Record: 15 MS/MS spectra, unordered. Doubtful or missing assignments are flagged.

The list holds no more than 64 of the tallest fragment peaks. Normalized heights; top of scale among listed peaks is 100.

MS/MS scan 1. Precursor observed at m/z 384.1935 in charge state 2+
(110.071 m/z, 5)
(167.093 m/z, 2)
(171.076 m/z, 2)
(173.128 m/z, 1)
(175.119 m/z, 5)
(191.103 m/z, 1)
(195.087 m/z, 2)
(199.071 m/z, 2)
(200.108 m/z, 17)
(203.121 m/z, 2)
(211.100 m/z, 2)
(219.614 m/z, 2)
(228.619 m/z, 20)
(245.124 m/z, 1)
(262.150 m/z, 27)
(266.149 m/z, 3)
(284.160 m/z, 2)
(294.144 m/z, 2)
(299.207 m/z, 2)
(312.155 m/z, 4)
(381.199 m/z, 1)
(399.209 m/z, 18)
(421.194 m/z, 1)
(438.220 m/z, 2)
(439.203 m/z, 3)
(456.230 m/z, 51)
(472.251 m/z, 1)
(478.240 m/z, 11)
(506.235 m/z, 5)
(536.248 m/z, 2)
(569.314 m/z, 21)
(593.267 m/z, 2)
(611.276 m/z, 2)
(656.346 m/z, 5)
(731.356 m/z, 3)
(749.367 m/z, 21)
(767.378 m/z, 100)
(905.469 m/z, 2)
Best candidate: Q(-17.03)SLGHSR
Chance of being right: 0.90
Formula: C31H50N12O11; Species: Homo sapiens
Interpreted peaks: 767.38: precursor, 456.23: y4, 262.15: y2, 569.31: y5, 228.62: y4^2, 399.21: y3, 478.24: a5, 175.12: y1, 110.07: immonium H, 506.24: b5, 656.35: y6, 312.16: b3, 439.20: y4-NH3, 167.09: int. GH-CO, 171.08: a2, 294.14: b3-H2O, 284.16: a3, 199.07: b2, 195.09: int. GH, 438.22: y4-H2O, 219.61: y4-H2O^2, 593.27: b6, 381.20: y3-H2O, 245.12: y2-NH3

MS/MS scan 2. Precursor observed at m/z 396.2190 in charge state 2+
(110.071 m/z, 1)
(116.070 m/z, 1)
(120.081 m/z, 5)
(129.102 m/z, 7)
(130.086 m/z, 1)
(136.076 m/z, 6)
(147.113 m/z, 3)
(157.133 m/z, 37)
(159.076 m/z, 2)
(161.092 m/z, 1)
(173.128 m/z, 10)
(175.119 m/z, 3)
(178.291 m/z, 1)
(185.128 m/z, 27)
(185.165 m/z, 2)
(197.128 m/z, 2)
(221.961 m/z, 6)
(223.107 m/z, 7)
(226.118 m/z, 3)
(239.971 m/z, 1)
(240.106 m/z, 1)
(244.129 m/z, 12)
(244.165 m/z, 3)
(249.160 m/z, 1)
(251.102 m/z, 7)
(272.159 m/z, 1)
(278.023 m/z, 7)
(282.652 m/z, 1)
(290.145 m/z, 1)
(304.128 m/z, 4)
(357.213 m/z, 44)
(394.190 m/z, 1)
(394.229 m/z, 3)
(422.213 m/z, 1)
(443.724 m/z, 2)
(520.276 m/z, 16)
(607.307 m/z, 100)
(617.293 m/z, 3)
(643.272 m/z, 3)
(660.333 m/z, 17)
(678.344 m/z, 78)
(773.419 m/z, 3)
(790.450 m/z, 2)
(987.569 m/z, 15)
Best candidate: LASYLD(-18.01)K
Chance of being right: 0.90
Formula: C37H58N8O11
Interpreted peaks: 607.31: y5, 678.34: y6, 357.21: y3, 157.13: a2, 185.13: b2, 660.33: y6-H2O, 520.28: y4, 244.13: y2, 223.11: int. SY-CO, 129.10: y1-H2O, 251.10: int. SY, 136.08: immonium Y, 147.11: y1, 244.17: a3, 226.12: y2-H2O, 159.08: int. AS, 272.16: b3, 130.09: y1-NH3

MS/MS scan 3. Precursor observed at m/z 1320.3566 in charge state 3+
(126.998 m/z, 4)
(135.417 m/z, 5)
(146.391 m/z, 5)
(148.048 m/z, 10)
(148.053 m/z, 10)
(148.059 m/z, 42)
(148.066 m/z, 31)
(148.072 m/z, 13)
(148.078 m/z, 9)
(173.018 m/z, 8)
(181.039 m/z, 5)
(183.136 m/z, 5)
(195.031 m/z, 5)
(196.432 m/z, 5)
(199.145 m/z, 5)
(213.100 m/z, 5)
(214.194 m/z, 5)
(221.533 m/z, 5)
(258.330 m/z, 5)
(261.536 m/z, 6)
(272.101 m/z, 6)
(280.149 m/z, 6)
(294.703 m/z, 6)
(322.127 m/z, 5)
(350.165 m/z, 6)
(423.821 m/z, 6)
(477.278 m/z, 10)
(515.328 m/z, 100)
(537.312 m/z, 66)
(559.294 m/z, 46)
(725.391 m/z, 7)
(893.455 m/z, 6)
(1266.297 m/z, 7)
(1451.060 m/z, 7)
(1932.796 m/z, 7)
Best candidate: M(+15.99)FSSVAHLARANPFNAPHLQLVHDGLSGPRSPPAPPR via the M+1 peak
Chance of being right: 0.35
Interpreted peaks: 537.31: y5

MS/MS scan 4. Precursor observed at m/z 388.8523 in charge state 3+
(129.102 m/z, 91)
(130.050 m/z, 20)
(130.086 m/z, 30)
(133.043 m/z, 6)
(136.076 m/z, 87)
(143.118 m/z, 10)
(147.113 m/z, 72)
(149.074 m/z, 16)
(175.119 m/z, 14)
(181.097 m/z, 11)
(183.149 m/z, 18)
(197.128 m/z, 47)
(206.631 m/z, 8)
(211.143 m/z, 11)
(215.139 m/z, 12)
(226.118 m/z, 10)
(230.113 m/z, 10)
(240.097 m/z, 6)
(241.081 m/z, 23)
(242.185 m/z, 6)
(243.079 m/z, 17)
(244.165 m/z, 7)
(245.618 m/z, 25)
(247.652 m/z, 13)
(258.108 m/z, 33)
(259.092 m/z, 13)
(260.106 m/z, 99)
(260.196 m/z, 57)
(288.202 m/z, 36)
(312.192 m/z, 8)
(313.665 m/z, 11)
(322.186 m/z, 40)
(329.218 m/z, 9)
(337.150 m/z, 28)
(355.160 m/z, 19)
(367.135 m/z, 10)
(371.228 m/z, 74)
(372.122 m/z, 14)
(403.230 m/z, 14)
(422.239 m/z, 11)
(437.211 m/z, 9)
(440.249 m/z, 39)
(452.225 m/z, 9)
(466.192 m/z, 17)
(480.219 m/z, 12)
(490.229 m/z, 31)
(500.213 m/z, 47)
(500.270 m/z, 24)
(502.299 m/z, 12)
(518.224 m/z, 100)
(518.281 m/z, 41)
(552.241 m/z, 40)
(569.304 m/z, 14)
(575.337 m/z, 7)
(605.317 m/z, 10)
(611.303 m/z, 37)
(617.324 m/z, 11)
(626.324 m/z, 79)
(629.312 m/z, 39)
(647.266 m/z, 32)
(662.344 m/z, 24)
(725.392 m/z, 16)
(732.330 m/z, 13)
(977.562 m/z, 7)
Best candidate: EDKYE(-18.01)EEIK
Chance of being right: 0.50
Lower-ranked matches: ED(-18.01)KYEEEIK (0.25); E(-18.01)DKYEEEIK (0.10)
Localization is not certain.
Interpreted peaks (best match): 518.22: b4-H2O, 260.11: b4-NH3^2, 129.10: y1-H2O, 136.08: immonium Y, 371.23: y3-H2O, 147.11: y1, 260.20: y2, 518.28: y4, 629.31: y5, 611.30: y5-H2O, 647.27: b5, 130.09: y1-NH3, 500.27: y4-H2O, 241.08: int. E(-18.01)E, 355.16: b3-H2O, 259.09: int. EE, 452.23: y7-NH3^2, 242.19: y2-H2O

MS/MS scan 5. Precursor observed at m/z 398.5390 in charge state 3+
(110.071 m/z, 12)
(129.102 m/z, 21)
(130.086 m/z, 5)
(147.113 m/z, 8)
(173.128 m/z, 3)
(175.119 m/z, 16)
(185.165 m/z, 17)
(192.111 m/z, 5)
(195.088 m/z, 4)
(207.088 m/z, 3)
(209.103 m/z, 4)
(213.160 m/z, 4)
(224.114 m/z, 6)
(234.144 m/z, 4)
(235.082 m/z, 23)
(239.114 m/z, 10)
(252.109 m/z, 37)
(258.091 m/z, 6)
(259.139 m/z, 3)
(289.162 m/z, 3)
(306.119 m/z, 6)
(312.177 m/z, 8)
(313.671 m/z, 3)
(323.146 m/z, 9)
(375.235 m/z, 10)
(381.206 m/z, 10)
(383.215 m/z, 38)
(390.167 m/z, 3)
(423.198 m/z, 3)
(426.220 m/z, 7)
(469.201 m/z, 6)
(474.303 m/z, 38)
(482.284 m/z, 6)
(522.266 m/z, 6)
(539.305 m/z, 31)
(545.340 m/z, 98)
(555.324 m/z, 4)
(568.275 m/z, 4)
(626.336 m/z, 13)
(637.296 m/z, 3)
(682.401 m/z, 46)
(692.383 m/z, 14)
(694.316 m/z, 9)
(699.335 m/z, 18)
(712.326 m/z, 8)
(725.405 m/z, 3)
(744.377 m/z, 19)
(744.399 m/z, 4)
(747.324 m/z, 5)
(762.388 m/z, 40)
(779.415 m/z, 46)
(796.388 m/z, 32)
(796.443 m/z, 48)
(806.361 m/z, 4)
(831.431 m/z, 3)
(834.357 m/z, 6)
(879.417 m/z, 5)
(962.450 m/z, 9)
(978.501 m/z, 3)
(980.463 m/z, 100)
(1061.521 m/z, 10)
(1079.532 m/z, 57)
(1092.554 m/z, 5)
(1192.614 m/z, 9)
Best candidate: THTT(+27.99)VSGVAHR
Chance of being right: 0.45
Lower-ranked matches: THT(+27.99)TVSGVAHR (0.45)
Localization is not certain.
Species: Mus musculus
Interpreted peaks (best match): 383.22: y3, 539.31: y5, 175.12: y1, 626.34: y6, 110.07: immonium H, 239.11: b2, 694.32: b7-H2O, 712.33: b7, 312.18: y2, 482.28: y4, 469.20: b4, 192.11: y3^2, 1092.55: y10, 568.28: b5, 725.41: y7, 637.30: b6-H2O, 313.67: y6^2

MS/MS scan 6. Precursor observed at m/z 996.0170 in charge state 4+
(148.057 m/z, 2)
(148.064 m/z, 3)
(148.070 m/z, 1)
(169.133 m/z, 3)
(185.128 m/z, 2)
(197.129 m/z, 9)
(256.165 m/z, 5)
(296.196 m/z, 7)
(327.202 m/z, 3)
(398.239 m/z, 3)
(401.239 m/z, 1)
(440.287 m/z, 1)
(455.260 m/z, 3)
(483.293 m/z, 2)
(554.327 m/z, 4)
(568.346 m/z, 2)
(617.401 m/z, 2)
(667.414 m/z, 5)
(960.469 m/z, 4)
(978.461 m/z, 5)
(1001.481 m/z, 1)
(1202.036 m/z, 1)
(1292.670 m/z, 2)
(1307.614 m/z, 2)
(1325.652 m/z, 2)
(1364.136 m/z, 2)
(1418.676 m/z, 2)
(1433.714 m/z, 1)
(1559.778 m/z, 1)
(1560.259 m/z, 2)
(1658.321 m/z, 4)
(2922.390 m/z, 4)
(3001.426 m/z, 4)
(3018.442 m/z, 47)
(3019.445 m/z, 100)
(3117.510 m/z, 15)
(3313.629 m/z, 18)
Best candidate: AIAIAAGVPVVPGTDS(+27.99)PISSLHEAHEFSNTYGFPIIFK
Chance of being right: 0.05
Lower-ranked matches: AIAIAAGVPVVPGTDSPISS(+27.99)LHEAHEFSNTYGFPIIFK (0.05); AIAIAAGVPVVPGTDSPISSLHEAHEFS(+27.99)NTYGFPIIFK (0.05); AIAIAAGVPVVPGTDSPIS(+27.99)SLHEAHEFSNTYGFPIIFK (0.05)
Localization is not certain.
Interpreted peaks (best match): 3019.45: y27, 197.13: int. VP, 296.20: int. VPV, 256.17: b3, 667.41: b8, 2922.39: y26, 3001.43: y27-H2O, 169.13: int. VP-CO, 327.20: int. AIAA, 617.40: y5, 568.35: b7, 185.13: b2, 401.24: int. ISSL, 440.29: b5

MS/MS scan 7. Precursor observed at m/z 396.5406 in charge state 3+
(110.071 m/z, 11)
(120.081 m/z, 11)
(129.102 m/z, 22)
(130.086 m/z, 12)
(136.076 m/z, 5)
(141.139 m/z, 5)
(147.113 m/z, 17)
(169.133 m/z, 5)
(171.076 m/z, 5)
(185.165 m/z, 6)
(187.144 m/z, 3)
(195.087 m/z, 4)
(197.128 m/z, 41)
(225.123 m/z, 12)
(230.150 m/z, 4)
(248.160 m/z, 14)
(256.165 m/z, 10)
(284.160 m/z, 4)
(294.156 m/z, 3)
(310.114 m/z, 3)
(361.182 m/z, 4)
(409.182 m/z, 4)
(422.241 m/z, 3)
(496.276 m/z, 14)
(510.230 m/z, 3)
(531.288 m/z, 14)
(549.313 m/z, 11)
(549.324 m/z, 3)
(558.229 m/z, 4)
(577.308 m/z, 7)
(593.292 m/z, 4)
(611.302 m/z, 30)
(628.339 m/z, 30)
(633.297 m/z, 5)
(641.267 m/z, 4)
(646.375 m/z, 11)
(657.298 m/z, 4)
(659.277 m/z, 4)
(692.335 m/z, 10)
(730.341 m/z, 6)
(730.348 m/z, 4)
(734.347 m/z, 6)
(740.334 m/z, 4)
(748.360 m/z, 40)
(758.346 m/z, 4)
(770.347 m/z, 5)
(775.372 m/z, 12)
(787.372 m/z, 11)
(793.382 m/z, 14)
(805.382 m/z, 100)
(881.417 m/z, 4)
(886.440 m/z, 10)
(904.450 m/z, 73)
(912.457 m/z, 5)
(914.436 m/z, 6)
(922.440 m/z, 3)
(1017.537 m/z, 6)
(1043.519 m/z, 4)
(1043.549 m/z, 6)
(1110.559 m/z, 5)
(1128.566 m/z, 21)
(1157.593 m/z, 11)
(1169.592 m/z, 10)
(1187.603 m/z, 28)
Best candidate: ST(-18.01)LVGHDTFTK
Chance of being right: 0.50
Lower-ranked matches: S(-18.01)TLVGHDTFTK (0.40)
Localization is not certain.
Species: Streptomyces avidinii
Interpreted peaks (best match): 805.38: y7, 904.45: y8, 197.13: int. T(-18.01)L, 748.36: y6, 611.30: y5, 1187.60: precursor, 129.10: y1-H2O, 147.11: y1, 496.28: y4, 248.16: y2, 793.38: b8, 775.37: b8-H2O, 130.09: y1-NH3, 110.07: immonium H, 787.37: y7-H2O, 120.08: immonium F, 549.31: a6, 256.17: a3, 886.44: y8-H2O, 692.34: b7, 577.31: b6, 1017.54: y9, 171.08: b2, 169.13: int. T(-18.01)L-CO, 593.29: y5-H2O, 409.18: int. VGHD, 284.16: b3, 730.35: y6-H2O, 195.09: int. GH, 230.15: y2-H2O, 422.24: b5-H2O, 310.11: int. GHD, 922.44: b9-H2O, 294.16: int. VGH

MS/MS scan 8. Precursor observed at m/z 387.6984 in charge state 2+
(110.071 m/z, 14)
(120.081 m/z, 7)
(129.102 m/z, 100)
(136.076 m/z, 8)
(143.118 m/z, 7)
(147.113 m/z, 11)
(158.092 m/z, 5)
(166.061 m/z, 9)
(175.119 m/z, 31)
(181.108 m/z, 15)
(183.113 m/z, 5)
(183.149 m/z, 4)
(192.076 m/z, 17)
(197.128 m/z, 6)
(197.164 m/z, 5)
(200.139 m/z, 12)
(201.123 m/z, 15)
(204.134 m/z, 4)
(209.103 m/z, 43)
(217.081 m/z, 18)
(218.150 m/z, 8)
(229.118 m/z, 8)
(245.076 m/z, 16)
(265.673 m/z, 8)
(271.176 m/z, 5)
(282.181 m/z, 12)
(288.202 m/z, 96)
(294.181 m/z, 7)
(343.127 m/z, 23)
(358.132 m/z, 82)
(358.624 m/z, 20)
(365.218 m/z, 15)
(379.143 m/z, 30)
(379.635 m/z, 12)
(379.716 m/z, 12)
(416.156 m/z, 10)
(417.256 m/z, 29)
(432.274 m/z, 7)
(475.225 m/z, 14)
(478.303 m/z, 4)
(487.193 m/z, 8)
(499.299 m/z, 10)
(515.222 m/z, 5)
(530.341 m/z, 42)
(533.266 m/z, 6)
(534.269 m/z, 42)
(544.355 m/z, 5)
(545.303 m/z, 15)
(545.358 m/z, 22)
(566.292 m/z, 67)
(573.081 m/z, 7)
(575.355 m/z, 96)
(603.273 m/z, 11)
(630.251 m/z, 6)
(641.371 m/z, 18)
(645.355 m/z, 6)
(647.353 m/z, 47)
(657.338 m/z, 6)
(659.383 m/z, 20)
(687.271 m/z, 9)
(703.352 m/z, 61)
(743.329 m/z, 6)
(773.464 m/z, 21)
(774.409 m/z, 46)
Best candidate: NGN(-17.03)FALR
Chance of being right: 0.15
Lower-ranked matches: N(-17.03)GNFALR (0.15)
Localization is not certain.
Interpreted peaks (best match): 288.20: y2, 175.12: y1, 416.16: b4, 487.19: b5, 120.08: immonium F, 158.09: y1-NH3, 271.18: y2-NH3

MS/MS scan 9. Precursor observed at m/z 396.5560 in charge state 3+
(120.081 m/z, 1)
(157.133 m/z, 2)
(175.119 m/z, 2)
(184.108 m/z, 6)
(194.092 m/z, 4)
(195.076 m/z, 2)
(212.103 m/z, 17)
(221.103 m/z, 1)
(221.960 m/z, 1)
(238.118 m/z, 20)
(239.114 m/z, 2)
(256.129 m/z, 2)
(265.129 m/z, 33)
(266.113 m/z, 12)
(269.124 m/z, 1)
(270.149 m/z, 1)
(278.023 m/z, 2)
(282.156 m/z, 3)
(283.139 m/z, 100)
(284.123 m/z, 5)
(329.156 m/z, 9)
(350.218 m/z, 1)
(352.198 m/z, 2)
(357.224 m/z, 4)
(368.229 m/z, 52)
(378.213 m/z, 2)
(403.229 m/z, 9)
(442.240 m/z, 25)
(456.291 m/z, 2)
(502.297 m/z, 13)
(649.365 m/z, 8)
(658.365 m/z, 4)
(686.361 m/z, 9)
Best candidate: RGDLPFVVT(+27.99)R
Chance of being right: 0.85
Formula: C53H86N16O15; Species: Mus musculus
Interpreted peaks: 442.24: b4, 502.30: y4, 686.36: b6, 329.16: b3, 403.23: y3, 649.37: y5, 658.37: a6, 175.12: y1, 270.15: b5^2, 120.08: immonium F

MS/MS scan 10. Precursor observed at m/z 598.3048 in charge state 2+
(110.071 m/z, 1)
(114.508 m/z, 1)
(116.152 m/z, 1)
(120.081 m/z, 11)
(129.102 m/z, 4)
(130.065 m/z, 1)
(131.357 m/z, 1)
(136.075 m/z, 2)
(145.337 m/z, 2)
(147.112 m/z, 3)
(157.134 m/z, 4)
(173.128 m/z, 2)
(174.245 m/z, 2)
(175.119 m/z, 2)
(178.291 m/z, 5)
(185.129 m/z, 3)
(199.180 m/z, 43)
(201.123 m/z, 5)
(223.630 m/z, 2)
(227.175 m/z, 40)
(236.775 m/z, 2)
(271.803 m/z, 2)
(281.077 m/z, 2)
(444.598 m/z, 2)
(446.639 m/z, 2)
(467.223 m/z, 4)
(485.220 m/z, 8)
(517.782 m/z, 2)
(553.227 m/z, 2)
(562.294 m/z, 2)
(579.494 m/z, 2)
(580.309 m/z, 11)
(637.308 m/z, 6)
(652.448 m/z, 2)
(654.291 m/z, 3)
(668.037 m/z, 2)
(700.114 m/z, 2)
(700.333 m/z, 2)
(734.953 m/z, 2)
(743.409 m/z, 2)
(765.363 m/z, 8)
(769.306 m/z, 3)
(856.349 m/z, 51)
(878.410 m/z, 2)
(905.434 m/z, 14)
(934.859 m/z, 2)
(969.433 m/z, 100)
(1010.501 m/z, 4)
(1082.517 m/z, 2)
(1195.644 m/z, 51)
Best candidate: LLLSDM(+31.99)WASK
Chance of being right: 0.75
Lower-ranked matches: LLLSDMW(+31.99)ASK (0.15)
Localization is not certain.
Species: Mus musculus
Interpreted peaks (best match): 969.43: y8, 856.35: y7, 199.18: a2, 227.18: b2, 485.22: y8^2, 201.12: int. LS, 129.10: y1-H2O, 654.29: y5, 147.11: y1, 1082.52: y9, 173.13: int. LS-CO

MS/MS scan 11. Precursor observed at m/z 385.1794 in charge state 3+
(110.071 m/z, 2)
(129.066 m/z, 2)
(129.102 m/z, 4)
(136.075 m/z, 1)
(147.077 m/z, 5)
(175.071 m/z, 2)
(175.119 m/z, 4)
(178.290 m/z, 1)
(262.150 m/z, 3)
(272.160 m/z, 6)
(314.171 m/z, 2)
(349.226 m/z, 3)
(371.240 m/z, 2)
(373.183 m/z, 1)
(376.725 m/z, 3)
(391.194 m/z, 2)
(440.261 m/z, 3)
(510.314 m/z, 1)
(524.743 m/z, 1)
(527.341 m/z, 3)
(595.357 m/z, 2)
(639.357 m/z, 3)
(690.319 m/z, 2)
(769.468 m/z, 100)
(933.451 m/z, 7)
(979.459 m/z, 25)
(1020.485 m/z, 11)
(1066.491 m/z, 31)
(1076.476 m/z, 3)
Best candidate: SSS(+27.99)RGPYESR
Chance of being right: 0.80
Interpreted peaks: 1066.49: y9, 979.46: y8, 147.08: a2, 175.12: y1, 262.15: y2, 391.19: y3, 175.07: b2, 690.32: y6-H2O, 136.08: immonium Y, 524.74: y9-H2O^2, 373.18: y3-H2O

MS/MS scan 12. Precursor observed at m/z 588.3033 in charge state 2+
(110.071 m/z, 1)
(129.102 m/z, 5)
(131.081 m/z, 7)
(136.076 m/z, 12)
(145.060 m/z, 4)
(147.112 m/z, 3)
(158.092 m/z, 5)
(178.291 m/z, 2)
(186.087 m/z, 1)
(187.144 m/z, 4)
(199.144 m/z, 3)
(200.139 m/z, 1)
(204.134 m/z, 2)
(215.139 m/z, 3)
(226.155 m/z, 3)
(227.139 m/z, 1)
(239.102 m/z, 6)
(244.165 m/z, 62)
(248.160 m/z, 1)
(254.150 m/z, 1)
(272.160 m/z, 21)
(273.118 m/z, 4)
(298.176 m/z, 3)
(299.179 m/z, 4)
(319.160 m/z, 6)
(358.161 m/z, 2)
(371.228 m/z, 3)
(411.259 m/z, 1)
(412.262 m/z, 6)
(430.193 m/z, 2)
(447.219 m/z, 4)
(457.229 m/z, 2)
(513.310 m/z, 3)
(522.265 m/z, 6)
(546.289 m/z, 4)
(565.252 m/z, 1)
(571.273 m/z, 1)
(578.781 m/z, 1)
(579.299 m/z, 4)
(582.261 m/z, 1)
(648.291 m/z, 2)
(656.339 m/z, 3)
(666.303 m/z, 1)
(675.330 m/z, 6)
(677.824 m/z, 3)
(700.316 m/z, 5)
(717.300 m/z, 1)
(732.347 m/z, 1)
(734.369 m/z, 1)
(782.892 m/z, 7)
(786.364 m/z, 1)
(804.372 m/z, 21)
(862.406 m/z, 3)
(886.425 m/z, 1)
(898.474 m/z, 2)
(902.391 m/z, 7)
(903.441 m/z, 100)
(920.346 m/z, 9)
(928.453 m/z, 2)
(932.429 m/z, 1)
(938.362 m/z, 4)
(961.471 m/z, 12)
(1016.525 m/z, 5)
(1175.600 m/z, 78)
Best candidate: KELEEEIER via the M+1 peak
Chance of being right: 0.55
Interpreted peaks: 804.37: y6, 675.33: y5, 158.09: y1-NH3, 579.30: precursor-NH3^2, 546.29: y4, 371.23: b3, 786.36: y6-H2O

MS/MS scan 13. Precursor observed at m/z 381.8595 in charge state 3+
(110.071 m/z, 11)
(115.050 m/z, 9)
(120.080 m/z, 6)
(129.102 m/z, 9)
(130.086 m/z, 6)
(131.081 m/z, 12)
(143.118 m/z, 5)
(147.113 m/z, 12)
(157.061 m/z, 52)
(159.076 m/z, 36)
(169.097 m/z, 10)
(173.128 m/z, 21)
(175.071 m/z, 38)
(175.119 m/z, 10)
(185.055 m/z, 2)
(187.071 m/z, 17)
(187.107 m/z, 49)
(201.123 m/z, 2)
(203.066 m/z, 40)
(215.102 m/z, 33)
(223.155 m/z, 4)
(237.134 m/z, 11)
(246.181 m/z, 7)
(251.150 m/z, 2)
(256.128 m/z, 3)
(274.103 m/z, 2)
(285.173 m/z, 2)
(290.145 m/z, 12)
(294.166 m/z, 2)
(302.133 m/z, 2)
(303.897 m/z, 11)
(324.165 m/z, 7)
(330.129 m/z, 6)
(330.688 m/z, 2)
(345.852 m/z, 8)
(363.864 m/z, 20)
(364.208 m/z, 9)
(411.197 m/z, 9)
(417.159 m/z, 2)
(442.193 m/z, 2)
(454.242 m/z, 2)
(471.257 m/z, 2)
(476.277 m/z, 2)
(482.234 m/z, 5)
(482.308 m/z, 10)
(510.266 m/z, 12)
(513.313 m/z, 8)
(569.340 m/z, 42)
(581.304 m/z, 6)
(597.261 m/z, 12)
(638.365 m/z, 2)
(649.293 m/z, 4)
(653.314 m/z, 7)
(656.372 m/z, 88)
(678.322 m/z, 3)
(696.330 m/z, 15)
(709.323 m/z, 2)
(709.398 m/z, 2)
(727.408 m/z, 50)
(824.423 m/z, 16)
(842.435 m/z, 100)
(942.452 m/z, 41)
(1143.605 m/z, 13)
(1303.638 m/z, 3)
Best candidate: SDVDASSVHVK
Chance of being right: 0.99
Formula: C47H78N14O19; Species: Mus musculus; Termini: one end was not made by the enzyme
Interpreted peaks: 842.44: y8, 656.37: y6, 727.41: y7, 187.11: int. SV, 569.34: y5, 203.07: b2, 175.07: a2, 159.08: int. AS, 215.10: int. DV, 187.07: int. DA, 824.42: y8-H2O, 147.11: y1, 131.08: int. AS-CO, 110.07: immonium H, 237.13: int. VH, 482.31: y4, 169.10: int. SV-H2O, 411.20: int. SSVH, 364.21: y7^2, 129.10: y1-H2O, 246.18: y2, 324.17: int. SVH, 130.09: y1-NH3, 330.13: int. DVD, 417.16: b4, 274.10: int. DAS, 471.26: y9^2, 285.17: y5^2, 709.40: y7-H2O, 185.06: b2-H2O, 302.13: b3, 638.37: y6-H2O

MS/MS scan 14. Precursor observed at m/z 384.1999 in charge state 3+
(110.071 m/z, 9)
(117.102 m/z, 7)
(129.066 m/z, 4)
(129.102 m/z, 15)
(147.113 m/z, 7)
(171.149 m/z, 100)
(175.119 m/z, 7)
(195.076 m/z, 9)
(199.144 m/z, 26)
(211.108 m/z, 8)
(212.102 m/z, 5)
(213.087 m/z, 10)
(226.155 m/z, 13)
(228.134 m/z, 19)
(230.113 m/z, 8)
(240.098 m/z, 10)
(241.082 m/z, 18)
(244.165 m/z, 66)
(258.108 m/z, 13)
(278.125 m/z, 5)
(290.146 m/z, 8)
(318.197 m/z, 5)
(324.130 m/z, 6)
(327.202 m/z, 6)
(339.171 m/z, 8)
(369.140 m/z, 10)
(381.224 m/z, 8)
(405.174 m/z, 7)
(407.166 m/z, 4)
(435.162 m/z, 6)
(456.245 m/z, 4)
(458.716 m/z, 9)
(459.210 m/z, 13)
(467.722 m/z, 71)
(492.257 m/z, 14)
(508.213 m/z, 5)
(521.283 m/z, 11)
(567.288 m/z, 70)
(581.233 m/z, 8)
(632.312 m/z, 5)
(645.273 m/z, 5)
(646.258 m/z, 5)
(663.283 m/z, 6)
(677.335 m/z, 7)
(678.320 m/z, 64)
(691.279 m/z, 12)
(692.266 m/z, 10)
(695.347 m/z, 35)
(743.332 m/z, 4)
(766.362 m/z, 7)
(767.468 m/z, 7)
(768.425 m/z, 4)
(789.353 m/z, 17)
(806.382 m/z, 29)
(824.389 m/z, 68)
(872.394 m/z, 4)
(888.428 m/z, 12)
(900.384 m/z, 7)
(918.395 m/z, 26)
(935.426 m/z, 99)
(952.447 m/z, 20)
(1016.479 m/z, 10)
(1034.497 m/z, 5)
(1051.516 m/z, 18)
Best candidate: VVQEQGT(+27.99)HPK
Chance of being right: 0.90
Formula: C49H79N15O17; Species: Mus musculus
Interpreted peaks: 171.15: a2, 935.43: y8-NH3, 467.72: y8-H2O^2, 567.29: y5, 824.39: y7, 244.17: y2, 678.32: y6-NH3, 695.35: y6, 806.38: y7-H2O, 199.14: b2, 952.45: y8, 228.13: int. VQ, 1051.52: y9, 129.10: y1-H2O, 492.26: y4-H2O, 258.11: int. QE, 226.16: y2-H2O, 240.10: int. QE-H2O, 110.07: immonium H, 339.17: y6-H2O^2, 381.22: y3, 230.11: int. QE-CO, 677.34: y6-H2O, 147.11: y1, 324.13: int. GT(+27.99)H, 327.20: b3, 1034.50: y9-NH3, 456.25: b4

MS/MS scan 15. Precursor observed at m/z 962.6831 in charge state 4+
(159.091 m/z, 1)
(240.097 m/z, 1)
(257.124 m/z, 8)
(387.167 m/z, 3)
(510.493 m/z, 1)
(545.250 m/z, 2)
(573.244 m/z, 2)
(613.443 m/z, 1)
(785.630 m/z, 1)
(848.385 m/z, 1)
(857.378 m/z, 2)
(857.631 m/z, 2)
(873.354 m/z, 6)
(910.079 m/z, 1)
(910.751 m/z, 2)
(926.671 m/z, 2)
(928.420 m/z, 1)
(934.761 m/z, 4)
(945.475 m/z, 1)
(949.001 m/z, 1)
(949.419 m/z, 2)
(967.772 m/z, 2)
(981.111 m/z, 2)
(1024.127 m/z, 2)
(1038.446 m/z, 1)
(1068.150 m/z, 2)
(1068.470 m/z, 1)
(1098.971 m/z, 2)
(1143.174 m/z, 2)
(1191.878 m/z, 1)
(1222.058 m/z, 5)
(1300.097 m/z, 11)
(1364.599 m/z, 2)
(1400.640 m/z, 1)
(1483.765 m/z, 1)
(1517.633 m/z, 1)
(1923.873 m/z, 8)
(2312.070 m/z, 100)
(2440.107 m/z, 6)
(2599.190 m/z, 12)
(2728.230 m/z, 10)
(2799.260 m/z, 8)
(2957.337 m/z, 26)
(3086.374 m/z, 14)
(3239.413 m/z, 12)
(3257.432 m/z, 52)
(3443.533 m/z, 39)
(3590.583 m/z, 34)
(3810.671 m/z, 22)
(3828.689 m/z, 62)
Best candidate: QQFWGNEGTAEGTEPSQSERPEEKQTEESSHQAK via the M+1 peak
Chance of being right: 0.90
Formula: C159H240N48O64; Species: Mus musculus
Interpreted peaks: 2312.07: y20, 3257.43: y30, 3443.53: y31, 3590.58: y32, 2957.34: y27, 3086.37: y28, 2599.19: y23, 3239.41: y30-H2O, 1300.10: y23^2, 2728.23: y24, 257.12: b2, 2799.26: y25, 873.35: b7-NH3, 387.17: b3-NH3, 573.24: b4-NH3, 159.09: immonium W, 1517.63: b14-H2O, 910.08: y24^3, 240.10: b2-NH3

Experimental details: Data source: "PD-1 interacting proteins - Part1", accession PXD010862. Source organism: Mus musculus. Proteins were subjected to digestion with trypsin. MS instrument: Orbitrap Fusion Lumos. The peak lists were processed by MaxQuant, which moves fragments of known charge to their 1+ m/z.